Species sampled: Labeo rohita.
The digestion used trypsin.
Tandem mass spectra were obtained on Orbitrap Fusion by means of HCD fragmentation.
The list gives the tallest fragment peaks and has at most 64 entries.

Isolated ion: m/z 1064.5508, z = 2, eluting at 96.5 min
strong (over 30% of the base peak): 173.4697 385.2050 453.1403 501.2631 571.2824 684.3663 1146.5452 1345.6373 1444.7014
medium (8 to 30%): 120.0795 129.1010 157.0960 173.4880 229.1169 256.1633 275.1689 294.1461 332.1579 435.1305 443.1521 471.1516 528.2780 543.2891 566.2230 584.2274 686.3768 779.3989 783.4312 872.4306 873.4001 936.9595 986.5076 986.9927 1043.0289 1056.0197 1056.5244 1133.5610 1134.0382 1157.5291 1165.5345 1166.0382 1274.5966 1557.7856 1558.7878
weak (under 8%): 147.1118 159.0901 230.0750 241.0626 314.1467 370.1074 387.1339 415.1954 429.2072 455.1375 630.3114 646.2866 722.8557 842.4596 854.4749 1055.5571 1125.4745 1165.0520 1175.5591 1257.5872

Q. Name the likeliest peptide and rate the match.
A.
* [Carbamyl]-LVEWIVAQC[Carbamidomethyl]GSGVGKPEAGK	good, 90%

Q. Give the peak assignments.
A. 385.2050 = b3, 571.2824 = b4, 501.2631 = y5, 1345.6373 = y14, 684.3663 = b5, 1146.5452 = y12, 1444.7014 = y15, 1056.5244 = parent-17^2+ iso1, 986.5076 = y11, 783.4312 = b6, 686.3768 = y7, 1274.5966 = y13, 256.1633 = b2, 129.1010 = a1, 1056.0197 = parent-17^2+, 872.4306 = y17^2+, 157.0960 = b1, 275.1689 = y3, 528.2780 = internal-VEWI, 936.9595 = y18^2+, 1558.7878 = y16 iso1, 229.1169 = internal-VE, 543.2891 = a4, 1557.7856 = y16, 779.3989 = y16^2+, 1257.5872 = y13-17, 415.1954 = internal-VEW, 159.0901 = immonium W, 854.4749 = b7, 429.2072 = internal-EWI, 842.4596 = y9, 722.8557 = y15^2+, 147.1118 = y1